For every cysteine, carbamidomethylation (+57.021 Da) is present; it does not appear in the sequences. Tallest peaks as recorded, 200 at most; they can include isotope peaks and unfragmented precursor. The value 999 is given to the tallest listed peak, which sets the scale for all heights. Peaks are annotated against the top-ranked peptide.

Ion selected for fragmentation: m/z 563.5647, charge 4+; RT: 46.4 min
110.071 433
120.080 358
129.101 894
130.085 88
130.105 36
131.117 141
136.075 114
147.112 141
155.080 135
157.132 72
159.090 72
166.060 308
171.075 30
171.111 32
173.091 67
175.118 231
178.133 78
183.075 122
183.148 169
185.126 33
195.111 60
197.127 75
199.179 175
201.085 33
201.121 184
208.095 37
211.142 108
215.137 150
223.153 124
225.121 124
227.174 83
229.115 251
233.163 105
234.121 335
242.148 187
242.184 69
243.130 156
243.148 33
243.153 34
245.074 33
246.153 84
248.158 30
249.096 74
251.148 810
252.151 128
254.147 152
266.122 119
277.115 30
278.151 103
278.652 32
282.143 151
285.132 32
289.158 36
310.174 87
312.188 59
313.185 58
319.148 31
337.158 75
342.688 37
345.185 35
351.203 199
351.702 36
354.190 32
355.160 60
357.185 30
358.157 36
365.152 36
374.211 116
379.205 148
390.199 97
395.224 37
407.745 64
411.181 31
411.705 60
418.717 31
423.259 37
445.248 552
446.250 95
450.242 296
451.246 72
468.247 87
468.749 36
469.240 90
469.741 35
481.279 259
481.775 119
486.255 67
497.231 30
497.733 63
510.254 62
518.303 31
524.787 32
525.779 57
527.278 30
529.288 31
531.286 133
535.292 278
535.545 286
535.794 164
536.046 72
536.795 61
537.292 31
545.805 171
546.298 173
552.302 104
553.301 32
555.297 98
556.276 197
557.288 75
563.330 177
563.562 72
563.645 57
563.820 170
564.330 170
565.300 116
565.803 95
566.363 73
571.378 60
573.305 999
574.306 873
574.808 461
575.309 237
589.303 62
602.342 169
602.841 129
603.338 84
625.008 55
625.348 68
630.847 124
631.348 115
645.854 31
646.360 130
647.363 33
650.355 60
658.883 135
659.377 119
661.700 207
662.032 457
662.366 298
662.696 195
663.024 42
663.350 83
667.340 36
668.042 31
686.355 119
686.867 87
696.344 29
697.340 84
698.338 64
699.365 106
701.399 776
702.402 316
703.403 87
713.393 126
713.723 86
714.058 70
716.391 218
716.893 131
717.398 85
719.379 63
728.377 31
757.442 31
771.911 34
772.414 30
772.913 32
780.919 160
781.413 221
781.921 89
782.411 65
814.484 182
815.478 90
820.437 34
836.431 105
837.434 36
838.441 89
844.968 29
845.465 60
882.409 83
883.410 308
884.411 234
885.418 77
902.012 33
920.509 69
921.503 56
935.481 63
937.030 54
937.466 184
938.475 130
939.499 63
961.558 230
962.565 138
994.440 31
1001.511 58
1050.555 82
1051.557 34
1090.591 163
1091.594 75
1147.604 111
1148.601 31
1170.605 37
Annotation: immonium H (110.071); immonium F (120.080); internal AL-28 (157.132); y1 (175.118); internal AL (185.126); internal IL-28 (199.179); internal DI-28 (201.121); internal LE-28 (215.137); a2 (223.153); internal LE-18 (225.121); internal IL (227.174); internal DI (229.115); internal LK (242.184); internal LE (243.130); internal ED (245.074); y2 (246.153); b2 (251.148); b2 isotope (252.151); internal HQ (266.122); internal EF (277.115); internal QAL (313.185); internal HQA (337.158); y6-17^2 (342.688); y6^2 (351.203); y6^2 isotope (351.702); y3-17 (357.185); internal EDI (358.157); y3 (374.211); b3 (379.205); internal LEF (390.199); y7^2 (407.745); y4 (445.248); y4 isotope (446.250); b4 (450.242); b4 isotope (451.246); b8^2 (468.247); b8^2 isotope (468.749); y8^2 (481.279); internal LKED (486.255); b9^2 (524.787); y18^4 (535.292); y18^4 isotope (535.545); y18^4 2nd isotope (535.794); y18^4 3rd isotope (536.046); y9^2 (545.805); b5-17 (546.298); y5-17 (556.276); p^4 (563.562); y5 (573.305); y10^2 (602.342); y10^2 isotope (602.841); y10^2 2nd isotope (603.338); b11^2 (645.854); y11^2 (658.883); y6 (701.399); y6 isotope (702.402); y6 2nd isotope (703.403); y18^3 (713.393); y18^3 isotope (713.723); y18^3 2nd isotope (714.058); y12^2 (716.391); y12^2 isotope (716.893); y12^2 2nd isotope (717.398); b12^2 (719.379); y13-18^2 (771.911); y13-18^2 isotope (772.414); y13-18^2 2nd isotope (772.913); y13^2 (780.919); y7 (814.484); y14^2 (844.968); b8 (935.481); y16^2 (937.030); y8 (961.558); y8 isotope (962.565); y9 (1090.591); y9 isotope (1091.594)
Match: IHQALKEDILEFIKQAQAR
Match probability: 0.99
Mods: none
Chemical formula: C101H167N29O29
Theoretical neutral mass: 2250.2485 Da
Protein: Cullin-5 (CUL5, Q93034)
Position in protein: 61-79
Measured neutral mass: 2250.230 Da
Residues whose order the peaks leave open: none

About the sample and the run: The biological material was derived from Homo sapiens. Proteolysis was carried out with trypsin. Fragmented by HCD.